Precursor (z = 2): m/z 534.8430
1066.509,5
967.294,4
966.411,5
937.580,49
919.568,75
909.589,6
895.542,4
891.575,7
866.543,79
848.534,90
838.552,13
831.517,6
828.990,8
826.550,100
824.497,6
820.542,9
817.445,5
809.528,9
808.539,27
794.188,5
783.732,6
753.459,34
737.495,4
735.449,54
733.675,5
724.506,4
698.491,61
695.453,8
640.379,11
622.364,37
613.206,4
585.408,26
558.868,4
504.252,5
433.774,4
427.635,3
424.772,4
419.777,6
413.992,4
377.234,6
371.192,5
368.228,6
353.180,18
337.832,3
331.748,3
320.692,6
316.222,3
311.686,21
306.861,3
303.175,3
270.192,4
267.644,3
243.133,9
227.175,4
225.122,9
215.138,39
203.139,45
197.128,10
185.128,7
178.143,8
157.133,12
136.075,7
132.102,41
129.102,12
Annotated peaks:
y1 132.102
y2 203.139
y3 316.222
y5 585.408
y6 698.491
y7 826.550
b2 243.133
b3 371.192
b5 640.379
b5²⁺ 320.692
b6 753.459
b6²⁺ 377.234
b7 866.543
b7²⁺ 433.774
b8 937.580
y2-H2O 185.128
y7-NH3 809.528
b2-H2O 225.122
b3-H2O 353.180
b5-H2O 622.364
b5-H2O²⁺ 311.686
b6-H2O 735.449
b6-H2O²⁺ 368.228
b7-H2O 848.534
b7-H2O²⁺ 424.772
b8-H2O 919.568
a2 215.138
a7 838.552
a8 909.589
LL internal 227.175
LR internal 270.192
Possible identities:
#1 ELQLRLLAL: 99%
Calculated monoisotopic mass: 1067.6703 Da; Matched intensity: 81%; Backbone bonds with an ion: 7 of 8; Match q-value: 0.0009; From protein: Zinc finger C3H1 domain-containing protein (ZFC3H1, O60293); Location: 371-379; Measured neutral mass: 1067.671 Da; Order not fixed by the main ion series: E1-L2

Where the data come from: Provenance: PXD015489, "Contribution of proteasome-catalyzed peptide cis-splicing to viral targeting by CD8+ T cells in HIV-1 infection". The sample was sourced from Homo sapiens. The study asks whether proteasome-catalyzed peptide cis-splicing generates HLA class I-bound HIV-1 epitopes on infected cells. HLA-I peptides were immunoprecipitated from HIV-1-infected and uninfected human cell lines (C8166 T cells and CD4.221 single HLA allele transfectants) and sequenced de novo by LC-MS/MS to find spliced viral peptides. Sample conditions: strain: C8166; material: T cell line cells; treatment: HIV-1 IIIB infection; extract: HLA class I-bound peptides (W6/32 immunoprecipitation). There was no protease digestion in this experiment. Which instrument? Orbitrap Fusion Lumos.